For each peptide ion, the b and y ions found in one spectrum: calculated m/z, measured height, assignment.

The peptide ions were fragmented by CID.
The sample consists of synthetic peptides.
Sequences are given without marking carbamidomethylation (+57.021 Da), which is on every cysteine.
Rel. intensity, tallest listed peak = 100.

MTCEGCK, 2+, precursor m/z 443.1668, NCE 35
[147.113,9] = y1
[233.095,30] = b2
[307.143,4] = y2
[327.123,12] = y5(2+)
[364.165,22] = y3
[377.647,11] = y6(2+)
[393.126,6] = b3
[493.208,24] = y4
[522.169,10] = b4
[579.190,2] = b5
[653.238,100] = y5
[739.221,7] = b6
[754.286,40] = y6

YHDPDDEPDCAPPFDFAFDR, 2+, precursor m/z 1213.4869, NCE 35
[416.156,14] = b3
[437.214,1] = y3
[508.251,3] = y4
[513.209,1] = b4
[591.783,2] = y10(2+)
[628.236,5] = b5
[655.320,31] = y5
[658.230,1] = b11(2+)
[706.757,2] = b12(2+)
[729.311,2] = y12(2+)
[743.263,20] = b6
[755.283,2] = b13(2+)
[770.347,5] = y6
[777.838,1] = y13(2+)
[842.359,2] = y14(2+)
[872.306,30] = b7
[886.331,2] = b15(2+)
[899.872,2] = y15(2+)
[917.415,2] = y7
[957.386,1] = y16(2+)
[959.865,4] = b16(2+)
[969.358,3] = b8
[995.383,1] = b17(2+)
[1005.912,14] = y17(2+)
[1014.468,11] = y8
[1063.426,13] = y18(2+)
[1084.385,28] = b9
[1111.521,100] = y9
[1126.431,6] = b19(2+)
[1131.955,10] = y19(2+)
[1182.558,14] = y10
[1244.416,4] = b10
[1315.453,56] = b11
[1342.589,39] = y11
[1412.506,4] = b12
[1457.615,4] = y12
[1509.559,2] = b13
[1554.668,59] = y13
[1656.627,3] = b14
[1683.711,34] = y14
[1771.654,20] = b15
[1798.738,13] = y15
[1913.765,2] = y16
[1918.722,2] = b16
[1989.760,3] = b17

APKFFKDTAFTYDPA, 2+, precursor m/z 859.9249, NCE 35
[297.192,1] = b3
[302.135,3] = y3
[444.261,2] = b4
[465.198,1] = y4
[468.253,1] = b8(2+)
[503.771,1] = b9(2+)
[566.246,3] = y5
[577.306,1] = b10(2+)
[591.329,3] = b5
[627.830,3] = b11(2+)
[638.298,1] = y11(2+)
[709.361,5] = b12(2+)
[711.832,1] = y12(2+)
[713.314,3] = y6
[719.424,3] = b6
[766.875,100] = b13(2+)
[775.880,13] = y13(2+)
[784.351,1] = y7
[815.401,5] = b14(2+)
[824.406,2] = y14(2+)
[834.451,4] = b7
[885.399,1] = y8
[935.499,3] = b8
[1000.426,1] = y9
[1006.536,7] = b9
[1128.521,2] = y10
[1153.604,14] = b10
[1254.652,5] = b11
[1275.589,3] = y11
[1417.715,7] = b12
[1422.658,3] = y12
[1532.742,30] = b13
[1550.753,1] = y13

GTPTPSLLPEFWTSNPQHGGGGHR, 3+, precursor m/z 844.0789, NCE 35
[242.125,1] = y5(2+)
[256.129,1] = b3
[270.635,1] = y6(2+)
[312.178,3] = y2
[339.165,5] = y7(2+)
[357.177,11] = b4
[369.199,1] = y3
[426.221,1] = y4
[451.721,3] = y9(2+)
[454.230,1] = b5
[483.242,1] = y5
[508.742,3] = y10(2+)
[540.264,2] = y6
[541.262,2] = b6
[552.258,2] = y11(2+)
[602.782,2] = y12(2+)
[654.346,3] = b7
[677.323,2] = y7
[695.822,3] = y13(2+)
[767.430,5] = b8
[769.356,6] = y14(2+)
[805.381,2] = y8
[864.483,1] = b9
[882.404,100] = y16(2+)
[902.434,4] = y9
[938.945,58] = y17(2+)
[993.525,1] = b10
[995.488,14] = y18(2+)
[995.987,14] = b18(2+)
[1016.477,1] = y10
[1024.497,2] = b19(2+)
[1053.008,1] = b20(2+)
[1081.519,1] = b21(2+)
[1103.509,1] = y11
[1138.054,43] = y21(2+)
[1140.594,2] = b11
[1178.559,6] = b23(2+)
[1204.557,1] = y12
[1326.673,1] = b12
[1390.636,1] = y13
[1427.721,1] = b13
[1514.753,1] = b14
[1537.704,1] = y14
[1628.796,1] = b15
[1763.800,1] = y16

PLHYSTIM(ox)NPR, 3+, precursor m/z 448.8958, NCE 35
[175.119,2] = y1
[193.611,1] = y3(2+)
[211.144,1] = b2
[256.137,6] = b4(2+)
[267.129,11] = y4(2+)
[272.172,11] = y2
[299.653,12] = b5(2+)
[323.671,14] = y5(2+)
[348.203,7] = b3
[350.177,8] = b6(2+)
[374.195,14] = y6(2+)
[386.215,28] = y3
[406.719,24] = b7(2+)
[417.711,4] = y7(2+)
[480.236,15] = b8(2+)
[499.242,4] = y8(2+)
[511.266,6] = b4
[533.250,100] = y4
[537.258,6] = b9(2+)
[567.772,2] = y9(2+)
[585.784,1] = b10(2+)
[598.298,6] = b5
[624.314,2] = y10(2+)
[646.334,11] = y5
[699.346,23] = b6
[747.382,7] = y6
[812.430,6] = b7
[834.414,1] = y7
[959.466,1] = b8
[997.477,1] = y8
[1073.508,1] = b9

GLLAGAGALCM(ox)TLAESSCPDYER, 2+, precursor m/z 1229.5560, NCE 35
[355.234,1] = b4
[412.255,1] = b5
[467.225,16] = y3
[483.293,2] = b6
[540.314,2] = b7
[582.252,3] = y4
[611.351,3] = b8
[663.785,2] = y11(2+)
[679.305,77] = y5
[714.309,2] = y12(2+)
[724.435,9] = b9
[787.827,5] = y13(2+)
[839.335,34] = y6
[867.842,4] = y14(2+)
[884.466,10] = b10
[926.367,38] = y7
[959.903,3] = y16(2+)
[988.413,10] = y17(2+)
[1013.399,100] = y8
[1023.932,7] = y18(2+)
[1031.501,9] = b11
[1052.443,15] = y19(2+)
[1087.961,19] = y20(2+)
[1132.549,12] = b12
[1142.442,70] = y9
[1144.503,22] = y21(2+)
[1201.045,11] = y22(2+)
[1213.479,72] = y10
[1245.633,7] = b13
[1316.670,21] = b14
[1326.563,18] = y11
[1427.611,40] = y12
[1445.713,38] = b15
[1532.745,18] = b16
[1574.646,11] = y13
[1619.777,15] = b17
[1734.677,44] = y14
[1779.807,43] = b18
[1847.761,20] = y15
[1918.798,14] = y16
[1975.819,16] = y17
[1991.887,9] = b20

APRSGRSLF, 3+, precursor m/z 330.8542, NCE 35
[163.103,1] = b3(2+)
[166.086,20] = y1
[169.097,1] = b2
[206.619,1] = b4(2+)
[235.130,1] = b5(2+)
[279.170,1] = y2
[290.166,1] = y5(2+)
[313.180,3] = b6(2+)
[325.198,9] = b3
[333.682,1] = y6(2+)
[356.696,2] = b7(2+)
[366.202,1] = y3
[411.733,7] = y7(2+)
[412.230,7] = b4
[413.238,100] = b8(2+)
[460.259,70] = y8(2+)
[522.303,1] = y4
[579.325,1] = y5
[625.353,1] = b6
[666.357,1] = y6

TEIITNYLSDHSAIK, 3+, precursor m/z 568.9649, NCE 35
[231.098,13] = b2
[260.197,1] = y2
[278.166,1] = y5(2+)
[331.234,1] = y3
[344.182,4] = b3
[379.196,1] = y7(2+)
[418.266,1] = y4
[435.738,1] = y8(2+)
[457.266,1] = b4
[517.269,1] = y9(2+)
[555.325,1] = y5
[558.313,1] = b5
[574.291,1] = y10(2+)
[624.815,13] = y11(2+)
[670.352,1] = y6
[672.356,1] = b6
[681.357,30] = y12(2+)
[687.830,1] = b12(2+)
[723.349,1] = b13(2+)
[737.899,100] = y13(2+)
[757.384,2] = y7
[779.891,1] = b14(2+)
[802.420,3] = y14(2+)
[835.420,1] = b7
[870.468,1] = y8
[948.504,1] = b8
[1033.531,1] = y9
[1147.574,1] = y10
[1150.563,1] = b10
[1445.691,1] = b13

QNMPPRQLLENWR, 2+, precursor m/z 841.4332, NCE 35
[243.109,4] = b2
[361.198,13] = y2
[374.149,8] = b3
[415.730,5] = y6(2+)
[426.711,6] = b7(2+)
[471.202,6] = b4
[475.241,94] = y3
[483.253,9] = b8(2+)
[557.809,13] = y8(2+)
[568.255,7] = b5
[604.284,18] = y4
[604.316,18] = b10(2+)
[606.336,10] = y9(2+)
[654.862,100] = y10(2+)
[661.338,7] = b11(2+)
[717.368,19] = y5
[720.382,43] = y11(2+)
[724.356,27] = b6
[754.377,27] = b12(2+)
[777.404,84] = y12(2+)
[830.452,15] = y6
[852.414,5] = b7
[958.510,38] = y7
[965.499,15] = b8
[1078.583,32] = b9
[1114.612,6] = y8
[1207.625,91] = b10
[1211.664,4] = y9
[1308.717,4] = y10
[1321.668,22] = b11
[1507.747,30] = b12
[1553.801,1] = y12

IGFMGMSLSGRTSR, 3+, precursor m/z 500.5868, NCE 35
[171.113,4] = b2
[175.119,2] = y1
[182.103,1] = y3(2+)
[260.154,1] = y4(2+)
[262.151,4] = y2
[288.664,2] = y5(2+)
[318.181,10] = b3
[332.180,3] = y6(2+)
[363.199,1] = y3
[388.722,2] = y7(2+)
[432.238,9] = y8(2+)
[449.222,6] = b4
[506.243,1] = b5
[519.300,1] = y4
[526.269,54] = y10(2+)
[569.281,1] = b11(2+)
[576.321,1] = y5
[591.790,57] = y11(2+)
[637.284,6] = b6
[663.321,1] = b13(2+)
[663.353,1] = y6
[665.324,64] = y12(2+)
[693.834,100] = y13(2+)
[724.316,1] = b7
[776.437,1] = y7
[837.400,1] = b8
[863.469,1] = y8
[924.432,1] = b9
[994.510,1] = y9
[1238.602,1] = b12

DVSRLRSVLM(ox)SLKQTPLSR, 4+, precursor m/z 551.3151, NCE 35
[175.119,7] = y1
[188.121,1] = y3(2+)
[215.103,2] = b2
[236.648,11] = y4(2+)
[243.145,1] = b6(3+)
[262.151,6] = y2
[272.156,2] = b7(3+)
[277.168,1] = y7(3+)
[286.164,2] = b5(2+)
[287.171,5] = y5(2+)
[302.135,1] = b3
[343.873,1] = y9(3+)
[351.201,3] = y6(2+)
[364.214,5] = b6(2+)
[375.235,8] = y3
[392.885,1] = y10(3+)
[407.730,6] = b7(2+)
[415.248,9] = y7(2+)
[420.896,4] = b11(3+)
[430.580,1] = y11(3+)
[457.264,3] = b8(2+)
[458.236,5] = b4
[458.590,5] = b12(3+)
[463.603,3] = y12(3+)
[471.790,6] = y8(2+)
[472.288,100] = y4
[492.613,5] = y13(3+)
[501.289,8] = b13(3+)
[513.806,24] = b9(2+)
[515.306,9] = y9(2+)
[543.975,12] = b14(3+)
[544.647,8] = y14(3+)
[573.336,49] = y5
[577.658,29] = b15(3+)
[582.342,5] = y15(3+)
[587.324,13] = b10(2+)
[588.824,4] = y10(2+)
[630.840,29] = b11(2+)
[634.375,10] = y16(3+)
[645.366,7] = y11(2+)
[647.703,8] = b17(3+)
[663.386,9] = y17(3+)
[676.714,11] = b18(3+)
[687.382,80] = b12(2+)
[694.900,7] = y12(2+)
[701.394,40] = y6
[727.421,5] = b6
[738.416,5] = y13(2+)
[751.430,85] = b13(2+)
[814.453,4] = b7
[815.459,7] = b14(2+)
[816.467,3] = y14(2+)
[829.489,8] = y7
[865.983,4] = b15(2+)
[913.521,1] = b8
[914.509,1] = b16(2+)
[942.573,1] = y8
[994.575,1] = y17(2+)
[1014.567,1] = b18(2+)
[1026.605,1] = b9
[1029.605,1] = y9
[1044.109,1] = y18(2+)
[1173.641,1] = b10
[1176.641,1] = y10
[1260.673,1] = b11